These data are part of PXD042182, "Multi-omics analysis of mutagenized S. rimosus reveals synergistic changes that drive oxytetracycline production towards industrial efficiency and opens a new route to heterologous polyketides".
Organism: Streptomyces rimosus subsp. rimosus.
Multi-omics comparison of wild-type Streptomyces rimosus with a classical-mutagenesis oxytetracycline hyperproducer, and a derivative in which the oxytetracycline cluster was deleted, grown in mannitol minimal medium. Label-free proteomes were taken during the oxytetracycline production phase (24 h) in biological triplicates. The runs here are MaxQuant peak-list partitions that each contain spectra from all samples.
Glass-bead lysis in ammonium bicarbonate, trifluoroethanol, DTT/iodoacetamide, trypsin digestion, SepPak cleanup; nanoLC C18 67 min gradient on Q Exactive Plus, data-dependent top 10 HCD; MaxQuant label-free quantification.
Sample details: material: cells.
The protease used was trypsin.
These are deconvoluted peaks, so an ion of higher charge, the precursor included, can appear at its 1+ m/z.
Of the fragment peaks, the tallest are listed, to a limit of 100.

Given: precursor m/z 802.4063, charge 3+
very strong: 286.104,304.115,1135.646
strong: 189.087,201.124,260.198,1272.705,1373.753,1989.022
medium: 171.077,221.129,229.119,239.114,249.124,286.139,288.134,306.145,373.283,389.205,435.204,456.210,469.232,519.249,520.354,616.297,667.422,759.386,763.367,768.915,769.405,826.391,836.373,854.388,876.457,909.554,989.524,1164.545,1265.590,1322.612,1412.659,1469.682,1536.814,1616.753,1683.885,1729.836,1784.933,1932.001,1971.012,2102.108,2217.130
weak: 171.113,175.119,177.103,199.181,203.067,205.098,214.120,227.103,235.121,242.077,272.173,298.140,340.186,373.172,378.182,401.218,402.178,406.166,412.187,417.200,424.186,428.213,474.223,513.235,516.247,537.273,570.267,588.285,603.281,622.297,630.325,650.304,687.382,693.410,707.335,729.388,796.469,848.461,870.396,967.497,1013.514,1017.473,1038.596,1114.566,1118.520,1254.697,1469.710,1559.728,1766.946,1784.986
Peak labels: 260.198 -> y2; 373.283 -> y3; 520.354 -> y4; 667.422 -> y5; 796.469 -> y6; 909.554 -> y7; 1038.596 -> y8; 1135.646 -> y9; 1272.705 -> y10; 1373.753 -> y11; 687.382 -> y11^2+; 1536.814 -> y12; 768.915 -> y12^2+; 1683.885 -> y13; 1784.933 -> y14; 1932.001 -> y15; 1989.022 -> y16; 2102.108 -> y17; 2217.130 -> y18; 189.087 -> b2; 304.115 -> b3; 417.200 -> b4; 474.223 -> b5; 1254.697 -> y10-H2O; 1971.012 -> y16-H2O; 171.077 -> b2-H2O; 286.104 -> b3-H2O; 456.210 -> b5-H2O; 603.281 -> b6-H2O; 389.205 -> a4; 171.113 -> int LG; 177.103 -> int GF-CO; 201.124 -> int DL-CO; 203.067 -> int SD; 205.098 -> int GF; 221.129 -> int FT-CO; 227.103 -> int PE; 229.119 -> int DL; 235.121 -> int HP; 239.114 -> int TH; 249.124 -> int FT; 286.139 -> int DLG; 288.134 -> int GFT-H2O; 306.145 -> int GFT; 340.186 -> int PEI; 373.172 -> int SDLG; 402.178 -> int YTH; 412.187 -> int TFY; 424.186 -> int EFF; 469.232 -> int PEIE; 513.235 -> int TFYT; 519.249 -> int EIEF; 537.273 -> int IEFF; 616.297 -> int PEIEF; 763.367 -> int PEIEFF
Top hit: TSDLGFTFYTHPEIEFFLLK
Reliability: 0.99
PTMs: none
Theoretical neutral mass: 2404.1991 Da
Precursor error: -0.8 ppm
Bond coverage: 17 of 19
Species: Streptomyces rimosus